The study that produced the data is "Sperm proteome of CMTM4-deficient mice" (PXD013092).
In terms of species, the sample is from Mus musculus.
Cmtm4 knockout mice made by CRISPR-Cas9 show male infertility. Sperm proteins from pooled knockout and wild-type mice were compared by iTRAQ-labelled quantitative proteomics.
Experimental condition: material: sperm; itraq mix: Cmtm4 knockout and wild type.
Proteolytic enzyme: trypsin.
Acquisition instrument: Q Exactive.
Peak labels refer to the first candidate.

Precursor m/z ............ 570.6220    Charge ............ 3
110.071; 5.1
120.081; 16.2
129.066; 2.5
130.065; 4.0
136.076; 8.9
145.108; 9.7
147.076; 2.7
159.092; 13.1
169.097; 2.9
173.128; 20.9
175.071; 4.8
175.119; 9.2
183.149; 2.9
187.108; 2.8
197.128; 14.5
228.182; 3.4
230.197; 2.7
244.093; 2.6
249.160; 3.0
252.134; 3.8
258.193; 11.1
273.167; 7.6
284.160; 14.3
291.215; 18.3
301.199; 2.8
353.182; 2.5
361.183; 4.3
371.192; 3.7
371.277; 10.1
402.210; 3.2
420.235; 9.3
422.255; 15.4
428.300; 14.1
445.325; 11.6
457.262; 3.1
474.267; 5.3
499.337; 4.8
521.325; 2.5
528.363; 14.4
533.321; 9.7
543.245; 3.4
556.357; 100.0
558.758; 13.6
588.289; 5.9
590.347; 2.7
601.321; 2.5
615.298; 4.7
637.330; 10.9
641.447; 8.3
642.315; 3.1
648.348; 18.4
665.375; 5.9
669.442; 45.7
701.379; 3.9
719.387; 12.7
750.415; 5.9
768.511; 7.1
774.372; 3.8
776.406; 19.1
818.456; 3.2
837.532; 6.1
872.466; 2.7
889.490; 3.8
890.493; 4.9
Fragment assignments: y1 +R = 175.119, y3 +AD = 361.183, y4 +I = 474.267, y5 +Y = 637.330, y6 +L = 750.415, b1 +(+144.10)-Q = 273.167, b2 +E = 402.210, b3 +W = 588.289, b4 +W = 774.372, immonium Y = 136.076, immonium W = 159.092, cleaved tag = 145.108
Call: (+144.10)-QEWWWLYIADR
Chance of being right: 90%
Modifications: an iTRAQ 4-plex tag on the N-terminus | Calculated mass: 1708.8484 Da | Matched intensity: 15% | Source protein: Translocation protein SEC63 homolog (Sec63, Q8VHE0) | Location: 648-658 | Organism: Mus musculus | Measured neutral mass: 1708.844 Da